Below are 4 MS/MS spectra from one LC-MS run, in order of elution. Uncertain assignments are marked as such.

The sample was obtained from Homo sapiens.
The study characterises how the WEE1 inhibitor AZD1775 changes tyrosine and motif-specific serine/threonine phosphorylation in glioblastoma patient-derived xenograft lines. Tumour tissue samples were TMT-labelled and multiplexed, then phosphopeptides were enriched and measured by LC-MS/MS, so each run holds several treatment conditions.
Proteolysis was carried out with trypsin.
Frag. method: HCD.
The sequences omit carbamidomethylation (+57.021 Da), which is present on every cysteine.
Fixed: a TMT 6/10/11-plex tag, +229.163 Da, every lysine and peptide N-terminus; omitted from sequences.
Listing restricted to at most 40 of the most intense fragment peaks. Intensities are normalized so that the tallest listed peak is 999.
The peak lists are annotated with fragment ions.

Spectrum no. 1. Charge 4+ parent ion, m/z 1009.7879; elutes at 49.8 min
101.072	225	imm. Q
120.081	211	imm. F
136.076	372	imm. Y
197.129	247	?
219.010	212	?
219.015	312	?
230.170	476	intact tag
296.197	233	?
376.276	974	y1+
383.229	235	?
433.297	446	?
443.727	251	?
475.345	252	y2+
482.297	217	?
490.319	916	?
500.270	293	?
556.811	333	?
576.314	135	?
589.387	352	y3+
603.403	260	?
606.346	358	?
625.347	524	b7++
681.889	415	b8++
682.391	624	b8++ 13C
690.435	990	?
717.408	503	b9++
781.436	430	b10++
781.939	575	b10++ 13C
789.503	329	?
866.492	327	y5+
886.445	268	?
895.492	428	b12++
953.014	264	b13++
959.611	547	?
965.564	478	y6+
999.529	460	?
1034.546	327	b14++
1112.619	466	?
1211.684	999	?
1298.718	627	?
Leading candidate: KSEMESVLAQLDN(+0.98)YGQQELADLFVNYNVK via the M+2 peak
Probability: 80%
Other possibilities: KSEMESVLAQLDNYGQQELADLFVNYNVK via the M+3 peak - 5%

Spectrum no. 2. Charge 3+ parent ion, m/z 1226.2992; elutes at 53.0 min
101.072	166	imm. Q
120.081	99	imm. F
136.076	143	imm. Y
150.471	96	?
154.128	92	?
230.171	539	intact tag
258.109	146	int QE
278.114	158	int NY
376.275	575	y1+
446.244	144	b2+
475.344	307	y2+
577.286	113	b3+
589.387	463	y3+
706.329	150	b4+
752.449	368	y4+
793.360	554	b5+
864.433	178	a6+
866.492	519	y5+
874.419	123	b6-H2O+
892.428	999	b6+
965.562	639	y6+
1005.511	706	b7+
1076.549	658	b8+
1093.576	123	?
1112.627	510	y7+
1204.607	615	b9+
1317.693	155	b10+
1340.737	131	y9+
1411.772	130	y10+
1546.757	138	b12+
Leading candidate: SEMESVLAQLDNYGQQELADLFVNYNVK via the M+1 peak
Probability: 98%
Other possibilities: none found

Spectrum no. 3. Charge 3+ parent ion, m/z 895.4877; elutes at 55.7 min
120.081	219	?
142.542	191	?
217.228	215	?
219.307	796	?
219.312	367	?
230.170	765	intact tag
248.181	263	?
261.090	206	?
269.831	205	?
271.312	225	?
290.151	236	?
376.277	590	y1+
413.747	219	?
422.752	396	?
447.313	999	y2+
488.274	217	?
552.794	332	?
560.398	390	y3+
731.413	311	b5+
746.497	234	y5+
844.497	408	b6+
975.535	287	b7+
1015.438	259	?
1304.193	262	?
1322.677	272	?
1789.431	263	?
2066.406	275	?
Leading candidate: EIASTLMESEMMEILSVLAK via the M+1 peak
Probability: 90%
Other possibilities: none found

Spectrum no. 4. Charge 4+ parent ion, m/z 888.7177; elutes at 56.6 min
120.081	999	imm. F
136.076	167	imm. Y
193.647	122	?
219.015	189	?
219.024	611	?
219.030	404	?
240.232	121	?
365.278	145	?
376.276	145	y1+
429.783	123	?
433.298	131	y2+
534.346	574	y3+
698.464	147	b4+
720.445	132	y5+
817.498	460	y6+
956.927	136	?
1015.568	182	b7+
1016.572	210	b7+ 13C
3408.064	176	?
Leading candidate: ILLEMGEFFQIQDDYLDLFGDPSVTGK via the M+3 peak
Probability: 90%
Other possibilities: none found